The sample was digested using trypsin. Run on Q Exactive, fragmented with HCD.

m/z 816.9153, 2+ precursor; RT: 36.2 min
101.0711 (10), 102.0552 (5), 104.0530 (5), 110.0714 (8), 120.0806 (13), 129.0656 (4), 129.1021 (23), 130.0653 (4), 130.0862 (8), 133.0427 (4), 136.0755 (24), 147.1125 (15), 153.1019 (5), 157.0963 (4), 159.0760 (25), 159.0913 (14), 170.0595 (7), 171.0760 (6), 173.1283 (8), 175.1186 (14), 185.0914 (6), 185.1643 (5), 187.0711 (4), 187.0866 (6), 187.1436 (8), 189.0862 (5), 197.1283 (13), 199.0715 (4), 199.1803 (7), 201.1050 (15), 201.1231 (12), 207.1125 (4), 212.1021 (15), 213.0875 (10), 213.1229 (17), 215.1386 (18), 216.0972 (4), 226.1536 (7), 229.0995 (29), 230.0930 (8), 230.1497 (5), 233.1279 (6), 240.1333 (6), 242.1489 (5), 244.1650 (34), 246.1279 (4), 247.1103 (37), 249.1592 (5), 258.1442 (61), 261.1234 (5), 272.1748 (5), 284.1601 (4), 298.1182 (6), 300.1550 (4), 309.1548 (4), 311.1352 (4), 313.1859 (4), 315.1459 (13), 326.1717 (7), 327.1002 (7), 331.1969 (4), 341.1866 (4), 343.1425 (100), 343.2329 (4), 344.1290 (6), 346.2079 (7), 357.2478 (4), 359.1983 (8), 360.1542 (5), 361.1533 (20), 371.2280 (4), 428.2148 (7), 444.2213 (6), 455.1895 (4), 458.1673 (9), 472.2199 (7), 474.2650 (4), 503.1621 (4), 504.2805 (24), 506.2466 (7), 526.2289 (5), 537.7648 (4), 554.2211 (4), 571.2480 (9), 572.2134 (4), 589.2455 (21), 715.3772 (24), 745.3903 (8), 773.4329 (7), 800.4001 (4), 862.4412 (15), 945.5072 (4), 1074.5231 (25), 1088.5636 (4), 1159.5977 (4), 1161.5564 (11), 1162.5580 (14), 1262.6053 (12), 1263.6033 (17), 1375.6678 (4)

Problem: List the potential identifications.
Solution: {"TGVITSPDFPNPYPK": 0.99}

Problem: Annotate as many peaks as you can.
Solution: imm(F) at 120.0806, y1-H2O at 129.1021, y1-NH3 at 130.0862, imm(Y) at 136.0755, y1 at 147.1125, b2 at 159.0760, y2-H2O at 226.1536, a3 at 230.1497, b3-H2O at 240.1333, y2 at 244.1650, b3 at 258.1442, internal PNP at 309.1548, a4 at 343.2329, internal PDF at 360.1542, b4 at 371.2280, internal PNPY at 472.2199, y4 at 504.2805, y9++ at 537.7648, internal PDFPN at 571.2480, y6 at 715.3772, y7 at 862.4412, y9 at 1074.5231, y10 at 1161.5564, y10 M+1 at 1162.5580, y11 at 1262.6053, y11 M+1 at 1263.6033

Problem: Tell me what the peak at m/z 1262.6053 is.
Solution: At m/z 1262.6053: y11, corresponding to the last 11 residues (TSPDFPNPYPK), charge 1+.